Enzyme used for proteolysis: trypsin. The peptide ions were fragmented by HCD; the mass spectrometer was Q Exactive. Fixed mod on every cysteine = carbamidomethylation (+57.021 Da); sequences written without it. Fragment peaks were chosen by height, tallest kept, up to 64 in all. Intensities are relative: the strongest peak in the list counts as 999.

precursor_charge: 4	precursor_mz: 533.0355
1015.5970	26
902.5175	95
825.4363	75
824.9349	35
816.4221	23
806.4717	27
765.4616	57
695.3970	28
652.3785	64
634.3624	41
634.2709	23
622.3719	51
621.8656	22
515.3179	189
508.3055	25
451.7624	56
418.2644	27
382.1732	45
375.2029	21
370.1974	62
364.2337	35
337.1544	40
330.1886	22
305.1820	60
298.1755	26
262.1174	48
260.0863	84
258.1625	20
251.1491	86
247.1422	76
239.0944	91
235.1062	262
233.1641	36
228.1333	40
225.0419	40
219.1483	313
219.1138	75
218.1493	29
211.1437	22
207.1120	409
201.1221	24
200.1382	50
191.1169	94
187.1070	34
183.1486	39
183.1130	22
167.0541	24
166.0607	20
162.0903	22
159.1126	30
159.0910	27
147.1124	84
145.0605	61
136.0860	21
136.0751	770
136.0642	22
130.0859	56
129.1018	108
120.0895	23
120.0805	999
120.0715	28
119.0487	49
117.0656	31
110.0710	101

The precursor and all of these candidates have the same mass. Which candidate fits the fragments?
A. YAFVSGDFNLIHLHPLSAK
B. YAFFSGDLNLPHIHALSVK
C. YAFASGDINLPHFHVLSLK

A, which is YAFVSGDFNLIHLHPLSAK. b and y ion matches: 17 for A, 3 for B and 3 for C.

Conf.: very strong, 99%
Ions assigned: {"120.0805": "imm F", "136.0751": "imm Y", "207.1120": "a2", "219.1483": "internal-FV-CO", "235.1062": "b2", "515.3179": "y5", "129.1018": "y1-H2O", "110.0710": "imm H", "902.5175": "y8", "191.1169": "internal-AF-CO", "251.1491": "internal-IH", "260.0863": "internal-SGD", "147.1124": "y1", "247.1422": "internal-FV", "219.1138": "internal-AF", "652.3785": "y6", "145.0605": "internal-SG", "305.1820": "y3", "765.4616": "y7", "130.0859": "y1-NH3", "451.7624": "y8++", "200.1382": "y2-H2O", "262.1174": "internal-FN", "382.1732": "b3", "634.3624": "y6-H2O", "228.1333": "internal-NL", "183.1486": "internal-PL-CO", "364.2337": "internal-LIH", "824.9349": "y15++", "187.1070": "internal-VS", "117.0656": "internal-SG-CO", "159.1126": "internal-VS-CO", "218.1493": "y2", "695.3970": "y12++", "418.2644": "y4", "1015.5970": "y9", "298.1755": "internal-PLS", "508.3055": "y9++", "201.1221": "y2-NH3", "816.4221": "y15-NH3++", "621.8656": "y11++", "211.1437": "internal-PL", "375.2029": "internal-FNL", "258.1625": "y5++"}